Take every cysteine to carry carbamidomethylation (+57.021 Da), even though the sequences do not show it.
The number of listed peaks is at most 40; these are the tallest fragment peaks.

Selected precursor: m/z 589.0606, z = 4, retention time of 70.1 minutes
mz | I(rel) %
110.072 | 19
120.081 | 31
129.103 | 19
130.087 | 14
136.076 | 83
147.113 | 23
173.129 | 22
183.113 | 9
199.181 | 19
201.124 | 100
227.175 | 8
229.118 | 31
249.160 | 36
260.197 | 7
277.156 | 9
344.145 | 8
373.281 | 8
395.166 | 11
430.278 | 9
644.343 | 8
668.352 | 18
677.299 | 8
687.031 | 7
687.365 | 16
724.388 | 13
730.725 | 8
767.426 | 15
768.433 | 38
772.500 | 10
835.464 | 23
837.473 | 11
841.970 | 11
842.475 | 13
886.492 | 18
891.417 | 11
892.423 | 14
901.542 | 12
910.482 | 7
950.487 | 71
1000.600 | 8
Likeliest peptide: YLEQHFPQLNVENRPDILK 90%
PTMs: none
Elemental formula: C107H165N29O31
Calculated mass: 2352.2226 Da
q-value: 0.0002
From protein: Heterochromatin protein 1-binding protein 3 (hp1bp3, A0A8M1NV21)
Location: 252-270
Protein's organism: Danio rerio
Neutral mass: 2352.213 Da
Labelled peaks: 136.076 -> imm Y, 768.433 -> y13++, 249.160 -> a2+, 120.081 -> imm F, 147.113 -> y1+, 129.103 -> y1-H2O+, 110.072 -> imm H, 130.087 -> y1-NH3+, 842.475 -> y14++ M+1, 841.970 -> y14++, 395.166 -> EQH internal, 277.156 -> b2+, 373.281 -> y3+, 730.725 -> y18+++, 260.197 -> y2+
Apparently also in the isolation window: HVVFGQVVEGLDVIKK (3+, m/z 589.68): 668.352 -> b6+, 767.426 -> b7+, 901.542 -> y8+, 1000.600 -> y9+

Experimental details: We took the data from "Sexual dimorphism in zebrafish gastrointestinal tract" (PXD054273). Species sampled: Danio rerio. Recorded for this sample: material: gastrointestinal tract. Cleaved with trypsin. The peptide ions were fragmented by HCD; the mass spectrometer was Q Exactive HF.